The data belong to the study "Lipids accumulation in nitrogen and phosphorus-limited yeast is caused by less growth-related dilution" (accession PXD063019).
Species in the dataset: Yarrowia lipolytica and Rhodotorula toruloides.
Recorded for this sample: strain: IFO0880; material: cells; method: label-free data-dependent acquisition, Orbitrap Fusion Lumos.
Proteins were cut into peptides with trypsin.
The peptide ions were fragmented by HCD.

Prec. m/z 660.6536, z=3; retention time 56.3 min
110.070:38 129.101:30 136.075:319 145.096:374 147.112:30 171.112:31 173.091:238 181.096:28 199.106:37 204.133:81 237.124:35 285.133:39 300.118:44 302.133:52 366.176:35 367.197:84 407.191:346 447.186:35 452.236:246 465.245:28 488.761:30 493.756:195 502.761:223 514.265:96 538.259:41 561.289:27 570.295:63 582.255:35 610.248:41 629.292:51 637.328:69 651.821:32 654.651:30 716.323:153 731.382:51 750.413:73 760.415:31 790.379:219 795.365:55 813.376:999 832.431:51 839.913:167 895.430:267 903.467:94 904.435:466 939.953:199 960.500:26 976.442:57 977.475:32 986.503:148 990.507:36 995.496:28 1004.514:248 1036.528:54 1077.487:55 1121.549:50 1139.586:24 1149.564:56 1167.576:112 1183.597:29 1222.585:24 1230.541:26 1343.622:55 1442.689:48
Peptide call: TAEVHVLH[Oxidation]TYPSDFYGK
Estimated probability: 90%
Calculated mass: 1978.9425 Da
Error: -1.8 ppm
Share of listed intensity explained: 89%
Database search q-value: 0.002
Observed mass: 1978.939 Da
Residues the ladder does not order: none
Fragment assignments:
110.070 38 imm(H)
129.101 30 y1-H2O
136.075 319 imm(Y)
145.096 374 a2
147.112 30 y1
171.112 31 ?
173.091 238 b2
181.096 28 ?
199.106 37 ?
204.133 81 y2
237.124 35 ?
285.133 39 ?
300.118 44 internal PSD
302.133 52 b3
366.176 35 internal EVH
367.197 84 y3
407.191 346 y7^2+
447.186 35 internal PSDF
452.236 246 b8^2+
465.245 28 internal EVHV
488.761 30 ?
493.756 195 b9-H2O^2+
502.761 223 b9^2+
514.265 96 y4
538.259 41 b5
561.289 27 ?
570.295 63 ?
582.255 35 ?
610.248 41 internal PSDFY
629.292 51 y5
637.328 69 b6
651.821 32 ?
654.651 30 parent-H2O^3+
716.323 153 y6
731.382 51 ?
750.413 73 b7
760.415 31 ?
790.379 219 y13^2+
795.365 55 y7-H2O
813.376 999 y7
832.431 51 ?
839.913 167 y14^2+
895.430 267 y15-H2O^2+
903.467 94 b8
904.435 466 y15^2+
939.953 199 y16^2+
960.500 26 ?
976.442 57 y8
977.475 32 ?
986.503 148 b9-H2O
990.507 36 ?
995.496 28 ?
1004.514 248 b9
1036.528 54 ?
1077.487 55 y9
1121.549 50 ?
1139.586 24 a10
1149.564 56 b10-H2O
1167.576 112 b10
1183.597 29 ?
1222.585 24 ?
1230.541 26 y10
1343.622 55 y11
1442.689 48 y12